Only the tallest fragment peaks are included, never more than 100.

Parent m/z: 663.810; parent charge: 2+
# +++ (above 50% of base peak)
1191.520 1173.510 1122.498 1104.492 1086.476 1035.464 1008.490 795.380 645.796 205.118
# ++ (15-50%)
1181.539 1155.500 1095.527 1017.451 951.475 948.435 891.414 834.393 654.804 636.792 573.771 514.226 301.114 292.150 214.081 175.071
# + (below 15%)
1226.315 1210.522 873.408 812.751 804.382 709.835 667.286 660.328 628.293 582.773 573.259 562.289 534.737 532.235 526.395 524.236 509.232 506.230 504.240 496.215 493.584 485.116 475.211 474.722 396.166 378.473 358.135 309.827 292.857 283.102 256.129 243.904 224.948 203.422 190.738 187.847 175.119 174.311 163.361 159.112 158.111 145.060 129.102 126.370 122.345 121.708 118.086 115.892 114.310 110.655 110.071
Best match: GSSSGGVKSSGGSSSV (confidence 99%)
Calculated mass: 1325.6059 Da
Cleavages seen: 12 of 15
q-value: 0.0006
Source protein: Keratin, type II cytoskeletal 1 (KRT1, P04264)
Residues: 617-632
Organism: Homo sapiens
Neutral mass: 1325.605 Da
Fragment ions: 118.086 [y1+], 145.060 [b2+], 175.071 [internal SS], 205.118 [y2+], 214.081 [b3-H2O+], 292.150 [y3+], 301.114 [b4-H2O+], 358.135 [b5-H2O+], 474.722 [b12++], 475.211 [y6-H2O+], 504.240 [a7+], 509.232 [b13-H2O++], 514.226 [b7-H2O+], 532.235 [b7+], 582.773 [y14-H2O++], 654.804 [parent-H2O++], 660.328 [b8+], 667.286 [y8+], 795.380 [y9+], 834.393 [b10+], 873.408 [b11-H2O+], 891.414 [b11+], 948.435 [b12+], 951.475 [y11+], 1008.490 [y12+], 1017.451 [b13-H2O+], 1035.464 [b13+], 1095.527 [y13+], 1104.492 [b14-H2O+], 1122.498 [b14+], 1191.520 [b15-H2O+]

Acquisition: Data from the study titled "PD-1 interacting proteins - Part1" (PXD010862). Species sampled: Mus musculus. Sample conditions: material: CD4+ effector T cells; extract: Strep-Tactin affinity purification of PD-1 complexes. The proteins had been digested by trypsin. Instrument of acquisition: Orbitrap Fusion Lumos. Where isotope peaks gave a fragment's charge, it was converted to its singly charged m/z.